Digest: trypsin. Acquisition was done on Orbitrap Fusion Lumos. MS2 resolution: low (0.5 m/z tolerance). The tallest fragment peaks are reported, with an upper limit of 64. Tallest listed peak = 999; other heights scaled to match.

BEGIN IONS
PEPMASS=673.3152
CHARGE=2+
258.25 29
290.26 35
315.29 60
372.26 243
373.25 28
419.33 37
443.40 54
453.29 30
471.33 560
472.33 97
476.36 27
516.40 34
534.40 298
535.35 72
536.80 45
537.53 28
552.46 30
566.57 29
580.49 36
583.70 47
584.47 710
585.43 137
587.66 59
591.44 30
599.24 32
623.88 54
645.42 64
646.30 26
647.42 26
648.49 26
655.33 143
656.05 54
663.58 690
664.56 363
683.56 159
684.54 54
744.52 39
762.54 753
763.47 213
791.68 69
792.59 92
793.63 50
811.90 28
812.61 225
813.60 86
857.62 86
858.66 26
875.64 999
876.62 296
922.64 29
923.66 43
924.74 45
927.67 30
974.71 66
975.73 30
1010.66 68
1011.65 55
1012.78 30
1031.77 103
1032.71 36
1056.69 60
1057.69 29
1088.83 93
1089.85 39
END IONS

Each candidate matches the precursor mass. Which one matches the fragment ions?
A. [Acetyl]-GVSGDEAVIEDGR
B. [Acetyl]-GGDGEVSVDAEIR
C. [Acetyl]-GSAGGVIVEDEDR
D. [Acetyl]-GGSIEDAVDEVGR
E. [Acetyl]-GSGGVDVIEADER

[Acetyl]-GSAGGVIVEDEDR, option C.

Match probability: 0.99
Peak assignments:
m/z 258.25: b3
m/z 290.26: y2
m/z 315.29: b4
m/z 372.26: b5
m/z 373.25: b5+i
m/z 419.33: y3
m/z 443.40: a6
m/z 471.33: b6
m/z 472.33: b6+i
m/z 534.40: y4
m/z 535.35: y4+i
m/z 566.57: b7-H2O
m/z 580.49: y11²⁺
m/z 584.47: b7
m/z 585.43: b7+i
m/z 645.42: y5-H2O
m/z 646.30: y5-H2O+i
m/z 663.58: y5
m/z 683.56: b8
m/z 684.54: b8+i
m/z 744.52: y6-H2O
m/z 762.54: y6
m/z 763.47: y6+i
m/z 812.61: b9
m/z 813.60: b9+i
m/z 857.62: y7-H2O
m/z 875.64: y7
m/z 876.62: y7+i
m/z 927.67: b10
m/z 974.71: y8
m/z 975.73: y8+i
m/z 1031.77: y9
m/z 1032.71: y9+i
m/z 1056.69: b11
m/z 1057.69: b11+i
m/z 1088.83: y10
m/z 1089.85: y10+i